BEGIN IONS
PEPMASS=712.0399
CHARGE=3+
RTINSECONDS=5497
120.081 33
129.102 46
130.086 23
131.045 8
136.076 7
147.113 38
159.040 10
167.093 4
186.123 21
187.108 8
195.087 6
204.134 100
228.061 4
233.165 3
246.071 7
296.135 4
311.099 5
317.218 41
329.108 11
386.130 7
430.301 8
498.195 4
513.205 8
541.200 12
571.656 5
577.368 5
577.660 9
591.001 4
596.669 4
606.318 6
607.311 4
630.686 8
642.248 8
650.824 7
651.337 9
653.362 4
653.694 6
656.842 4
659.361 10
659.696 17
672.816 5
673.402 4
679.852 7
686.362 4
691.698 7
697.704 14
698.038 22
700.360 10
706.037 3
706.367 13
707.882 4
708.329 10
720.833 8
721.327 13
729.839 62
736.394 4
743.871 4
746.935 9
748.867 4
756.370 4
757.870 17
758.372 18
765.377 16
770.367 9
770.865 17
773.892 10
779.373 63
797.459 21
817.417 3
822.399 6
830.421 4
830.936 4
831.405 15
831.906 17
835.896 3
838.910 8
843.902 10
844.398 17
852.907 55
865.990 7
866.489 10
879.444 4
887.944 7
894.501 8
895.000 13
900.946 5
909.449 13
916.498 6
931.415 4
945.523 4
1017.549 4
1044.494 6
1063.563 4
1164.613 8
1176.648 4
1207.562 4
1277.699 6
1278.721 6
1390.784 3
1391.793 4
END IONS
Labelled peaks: 147.113 y1 +K | 204.134 y2 +G | 317.218 y3 +I | 430.301 y4 +I | 577.368 y5 +F | 673.402 y12(2+) | 746.935 y13(2+) +F | 797.459 y14(2+) +T | 865.990 y15(2+) +H | 894.501 y16(2+) +G | 596.669 y16(3+) | 659.361 y18(3+) +ST | 159.040 b1 +(+43.01)-D | 246.071 b2 +S | 541.200 b5 +TGH | 642.248 b6 +T | 672.816 b12(2+) | 729.839 b13(2+) +N | 779.373 b14(2+) +V | 852.907 b15(2+) +F | 909.449 b16(2+) +I | 129.102 y1-H2O | 130.086 y1-NH3 | 186.123 y2-H2O | 187.108 y2-NH3 | 228.061 b2-H2O | 329.108 b3-H2O | 386.130 b4-H2O | 720.833 b13-H2O(2+) | 721.327 b13-NH3(2+) | 770.367 b14-H2O(2+) | 770.865 b14-NH3(2+) | 843.902 b15-H2O(2+) | 844.398 b15-NH3(2+) | 131.045 a1 | 513.205 a5 | 706.037 precursor-H2O(3+) | 706.367 precursor-NH3(3+) | 167.093 internal GH-CO | 195.087 internal GH | 296.135 internal TGH | 120.081 imm. F | 659.696 y18(3+) iso1 | 866.489 y15(2+) iso1 | 895.000 y16(2+) iso1
Call: (+43.01)-DSTGHTFATRLNNVFIIGK
Posterior probability: 0.90
Chemical formula: C94H148N28O29 | Theoretical neutral mass: 2133.0967 Da | Mass error: +0.5 ppm | Taxon: Trichoplusia ni

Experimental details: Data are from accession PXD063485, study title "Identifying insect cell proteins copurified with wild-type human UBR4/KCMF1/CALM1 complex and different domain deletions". Sample species: Trichoplusia ni. Sample conditions: strain: High Five cells; material: purified recombinant human UBR4/KCMF1/CALM1 complex with copurified insect proteins; extract: HisTrap affinity and size-exclusion purification. enzyme=trypsin. Instrument: Orbitrap Exploris 480; fragmentation: HCD.